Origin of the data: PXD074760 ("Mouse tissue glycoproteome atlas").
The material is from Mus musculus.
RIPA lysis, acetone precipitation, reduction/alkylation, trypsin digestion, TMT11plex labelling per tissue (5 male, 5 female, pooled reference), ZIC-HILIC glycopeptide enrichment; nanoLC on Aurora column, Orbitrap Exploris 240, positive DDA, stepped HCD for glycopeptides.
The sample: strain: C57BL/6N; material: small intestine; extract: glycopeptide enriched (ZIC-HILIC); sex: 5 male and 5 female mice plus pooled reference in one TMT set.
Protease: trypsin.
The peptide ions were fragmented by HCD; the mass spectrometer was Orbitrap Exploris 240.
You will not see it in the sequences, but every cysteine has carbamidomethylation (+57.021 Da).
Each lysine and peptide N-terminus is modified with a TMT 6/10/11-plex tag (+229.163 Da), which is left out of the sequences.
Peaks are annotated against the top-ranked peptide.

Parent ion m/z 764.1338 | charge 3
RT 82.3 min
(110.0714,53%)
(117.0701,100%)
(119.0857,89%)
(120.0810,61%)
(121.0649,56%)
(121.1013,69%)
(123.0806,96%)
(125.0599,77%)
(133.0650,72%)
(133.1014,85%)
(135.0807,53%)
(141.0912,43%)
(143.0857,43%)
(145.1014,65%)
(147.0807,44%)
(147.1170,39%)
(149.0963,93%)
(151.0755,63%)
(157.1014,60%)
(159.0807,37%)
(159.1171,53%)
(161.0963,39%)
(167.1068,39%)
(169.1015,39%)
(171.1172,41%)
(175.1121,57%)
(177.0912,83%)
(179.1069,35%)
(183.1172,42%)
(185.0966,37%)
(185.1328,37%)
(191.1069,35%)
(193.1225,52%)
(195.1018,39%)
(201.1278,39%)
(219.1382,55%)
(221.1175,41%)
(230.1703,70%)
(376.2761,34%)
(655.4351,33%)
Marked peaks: b5 at 655.4351 | tag ion at 230.1703
Candidate: AAALVLQTIWGYKELR
How sure: 60%
Not ruled out: PPPAKPHIFATRSRTR (prob. 15%); anything else (prob. 25%)
Neutral mass: 2289.380 Da